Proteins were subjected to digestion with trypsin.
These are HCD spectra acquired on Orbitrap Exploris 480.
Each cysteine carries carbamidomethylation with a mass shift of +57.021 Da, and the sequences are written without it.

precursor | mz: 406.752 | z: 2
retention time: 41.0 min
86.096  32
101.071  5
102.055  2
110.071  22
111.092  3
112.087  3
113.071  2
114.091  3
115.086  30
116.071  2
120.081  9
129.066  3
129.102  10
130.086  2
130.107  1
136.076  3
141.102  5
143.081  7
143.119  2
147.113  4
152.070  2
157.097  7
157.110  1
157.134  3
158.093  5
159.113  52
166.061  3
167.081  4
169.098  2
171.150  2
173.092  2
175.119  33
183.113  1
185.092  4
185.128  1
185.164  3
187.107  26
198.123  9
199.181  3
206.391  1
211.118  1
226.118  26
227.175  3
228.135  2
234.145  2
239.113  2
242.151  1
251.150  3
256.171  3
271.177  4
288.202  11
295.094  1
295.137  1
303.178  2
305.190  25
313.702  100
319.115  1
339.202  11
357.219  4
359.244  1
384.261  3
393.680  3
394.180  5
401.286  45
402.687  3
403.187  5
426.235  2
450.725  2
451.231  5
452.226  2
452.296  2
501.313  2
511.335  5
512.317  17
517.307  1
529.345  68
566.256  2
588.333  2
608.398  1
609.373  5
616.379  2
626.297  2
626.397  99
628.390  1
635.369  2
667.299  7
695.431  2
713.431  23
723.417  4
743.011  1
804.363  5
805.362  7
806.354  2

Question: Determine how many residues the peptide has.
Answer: 7 residues long.

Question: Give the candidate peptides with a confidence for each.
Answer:
#1 VSPQLLR - 99%

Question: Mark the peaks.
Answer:
imm L/I	86.096
imm Q	101.071
imm R-NH3	112.087
internal-SP-CO	157.097
y1-H2O	157.110
y1-NH3	158.093
a2	159.113
internal-SP-H2O	167.081
b2-H2O	169.098
y1	175.119
internal-SP	185.092
b2	187.107
internal-PQ-CO	198.123
internal-LL-CO	199.181
internal-PQ	226.118
internal-LL	227.175
internal-QL	242.151
y2-NH3	271.177
y2	288.202
y5-NH3²⁺	305.190
y5²⁺	313.702
internal-PQL	339.202
y6²⁺	357.219
y3-NH3	384.261
y3	401.286
internal-SPQL	426.235
y4-H2O	511.335
y4-NH3	512.317
y4	529.345
y5-NH3	609.373
y5	626.397
y6	713.431
Likely also present: AAGVIHTDFER, charge 3, m/z 405.88; its peaks: b2 143.081, y3 451.231, y4 566.256, y5 667.299, y6 804.363